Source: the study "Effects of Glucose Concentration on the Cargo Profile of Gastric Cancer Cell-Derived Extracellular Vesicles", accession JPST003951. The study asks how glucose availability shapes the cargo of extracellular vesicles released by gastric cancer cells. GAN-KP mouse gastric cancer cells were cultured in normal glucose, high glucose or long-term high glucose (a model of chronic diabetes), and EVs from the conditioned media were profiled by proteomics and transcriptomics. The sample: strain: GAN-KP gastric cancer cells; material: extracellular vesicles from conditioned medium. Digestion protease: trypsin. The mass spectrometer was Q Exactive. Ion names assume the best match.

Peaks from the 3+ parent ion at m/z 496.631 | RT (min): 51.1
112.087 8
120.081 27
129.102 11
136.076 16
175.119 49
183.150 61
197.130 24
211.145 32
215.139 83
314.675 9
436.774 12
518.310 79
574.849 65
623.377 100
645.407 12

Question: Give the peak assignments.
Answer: 175.119 y1 +R, 645.407 y5, 436.774 y7²⁺ +AR, 518.310 y8²⁺ +Y, 574.849 y9²⁺ +L, 623.377 y10²⁺ +P, 215.139 a2, 183.150 internal-LP-CO, 211.145 internal-LP, 112.087 immonium R-NH3, 120.081 immonium F, 136.076 immonium Y

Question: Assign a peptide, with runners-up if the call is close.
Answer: ELPLYARPIFLR (prob. 99%)

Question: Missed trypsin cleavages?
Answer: None were missed.